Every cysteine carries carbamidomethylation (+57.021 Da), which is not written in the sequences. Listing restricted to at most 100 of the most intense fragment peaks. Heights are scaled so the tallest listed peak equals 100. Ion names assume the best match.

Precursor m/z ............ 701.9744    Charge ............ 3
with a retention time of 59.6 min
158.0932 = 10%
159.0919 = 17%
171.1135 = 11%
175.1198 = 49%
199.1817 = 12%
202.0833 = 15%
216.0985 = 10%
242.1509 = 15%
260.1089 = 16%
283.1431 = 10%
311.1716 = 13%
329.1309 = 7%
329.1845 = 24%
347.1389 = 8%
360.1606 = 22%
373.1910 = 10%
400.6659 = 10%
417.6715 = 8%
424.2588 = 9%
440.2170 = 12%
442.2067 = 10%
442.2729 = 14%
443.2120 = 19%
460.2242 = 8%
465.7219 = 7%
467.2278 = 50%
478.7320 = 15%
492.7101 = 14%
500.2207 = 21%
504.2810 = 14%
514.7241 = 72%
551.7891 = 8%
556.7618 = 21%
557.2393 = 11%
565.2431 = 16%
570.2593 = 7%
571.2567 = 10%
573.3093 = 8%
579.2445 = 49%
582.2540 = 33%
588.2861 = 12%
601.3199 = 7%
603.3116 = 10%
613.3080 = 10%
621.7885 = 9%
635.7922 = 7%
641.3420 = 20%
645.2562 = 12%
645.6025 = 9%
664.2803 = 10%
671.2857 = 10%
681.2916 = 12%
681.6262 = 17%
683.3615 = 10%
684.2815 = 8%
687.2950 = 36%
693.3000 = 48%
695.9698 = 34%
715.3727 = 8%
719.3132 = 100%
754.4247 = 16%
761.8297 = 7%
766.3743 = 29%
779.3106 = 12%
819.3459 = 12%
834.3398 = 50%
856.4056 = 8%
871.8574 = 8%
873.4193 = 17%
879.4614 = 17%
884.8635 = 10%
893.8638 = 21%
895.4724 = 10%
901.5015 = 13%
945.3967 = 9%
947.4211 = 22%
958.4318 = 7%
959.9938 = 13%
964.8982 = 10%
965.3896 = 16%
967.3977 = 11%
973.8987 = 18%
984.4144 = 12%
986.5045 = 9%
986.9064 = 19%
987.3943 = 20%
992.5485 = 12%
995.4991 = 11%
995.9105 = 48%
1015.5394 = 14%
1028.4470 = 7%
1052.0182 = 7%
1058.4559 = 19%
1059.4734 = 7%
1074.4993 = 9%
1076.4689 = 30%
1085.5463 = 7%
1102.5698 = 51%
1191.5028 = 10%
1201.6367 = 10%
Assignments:
158.09	y1-NH3
171.11	b2
175.12	y1
311.17	internal SQI-H2O
329.18	internal SQI
360.16	y5(2+)
417.67	y6(2+)
467.23	y3
582.25	y4
664.28	y16(3+)
695.97	precursor-H2O(3+)
719.31	y5
761.83	b13(2+)
779.31	y12(2+)
819.35	b14(2+)
834.34	y6
884.86	y14-H2O(2+)
893.86	y14(2+)
947.42	y7
965.39	b16(2+)
967.40	y15(2+)
986.91	y16-H2O(2+)
987.39	y16-NH3(2+)
995.91	y16(2+)
1028.45	b9
1058.46	y8-H2O
1076.47	y8
Candidate peptides:
* LGFTQSQIDEIDHDYER with a calcium ion in place of two protons (+37.947 Da); the site is not settled (prob. 90%)
From protein: Receptor-interacting serine/threonine-protein kinase 1 (RIPK1, Q13546)
Taxon: Homo sapiens

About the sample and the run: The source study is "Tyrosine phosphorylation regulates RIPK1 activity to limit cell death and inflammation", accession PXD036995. The sample was taken from Homo sapiens. Recorded for this sample: strain: HEK293T; material: cells; genotype: overexpression of Flag-tagged human RIPK1; treatment: anti-Flag pull-down of Flag-RIPK1; extract: anti-Flag immunoprecipitate, in-gel tryptic digest. The sample was digested using trypsin. MS2 spectra: HCD, acquired on Orbitrap Fusion.